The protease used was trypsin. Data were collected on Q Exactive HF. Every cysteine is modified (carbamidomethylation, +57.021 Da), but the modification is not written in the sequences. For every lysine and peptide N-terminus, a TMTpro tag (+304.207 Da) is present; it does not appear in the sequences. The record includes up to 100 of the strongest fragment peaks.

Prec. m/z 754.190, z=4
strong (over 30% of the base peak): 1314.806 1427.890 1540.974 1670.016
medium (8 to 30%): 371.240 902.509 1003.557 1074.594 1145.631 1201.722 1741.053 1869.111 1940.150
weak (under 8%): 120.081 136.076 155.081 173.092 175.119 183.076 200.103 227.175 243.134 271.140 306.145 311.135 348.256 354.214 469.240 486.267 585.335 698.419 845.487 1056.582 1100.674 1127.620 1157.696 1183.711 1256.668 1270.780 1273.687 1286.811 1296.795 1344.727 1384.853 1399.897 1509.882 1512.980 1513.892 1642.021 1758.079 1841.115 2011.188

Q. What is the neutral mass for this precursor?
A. By the relation M = (m/z − 1.00728) × 4, M is 3012.731 Da.

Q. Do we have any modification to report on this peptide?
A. No modification to report.

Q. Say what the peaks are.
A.
| m/z | ion |
|---|---|
| 175.12 | y1 |
| 371.24 | y3 |
| 486.27 | y4 |
| 585.34 | y5 |
| 698.42 | y6 |
| 845.49 | y7 |
| 902.51 | y8 |
| 1003.56 | y9 |
| 1074.59 | y10 |
| 1145.63 | y11 |
| 1273.69 | y12 |
| 1344.73 | y13 |
| 1100.67 | b8 |
| 1201.72 | b9 |
| 1314.81 | b10 |
| 1427.89 | b11 |
| 1540.97 | b12 |
| 1670.02 | b13 |
| 1741.05 | b14 |
| 1869.11 | b15 |
| 1940.15 | b16 |
| 2011.19 | b17 |
| 354.21 | y3-NH3 |
| 469.24 | y4-NH3 |
| 1056.58 | y10-H2O |
| 1127.62 | y11-H2O |
| 1256.67 | y12-NH3 |
| 1183.71 | b9-H2O |
| 1296.80 | b10-H2O |
| 1286.81 | a10 |
| 1399.90 | a11 |
| 1512.98 | a12 |
| 1642.02 | a13 |
| 1841.12 | a15 |
| 155.08 | int(TA-H2O) |
| 173.09 | int(TA) |
| 200.10 | int(AQ) |
| 227.18 | int(LL) |
| 243.13 | int(LE) |
| 271.14 | int(AQA) |
| 306.15 | int(TGF) |
| 120.08 | immonium F |

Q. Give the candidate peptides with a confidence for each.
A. GLLRPSTATLLLEAQAATGFLVDPVR, 99%

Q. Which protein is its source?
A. Plectin (plec1, Q6ZYE7), residues 1546 to 1571; number of other genes with the same peptide: 1.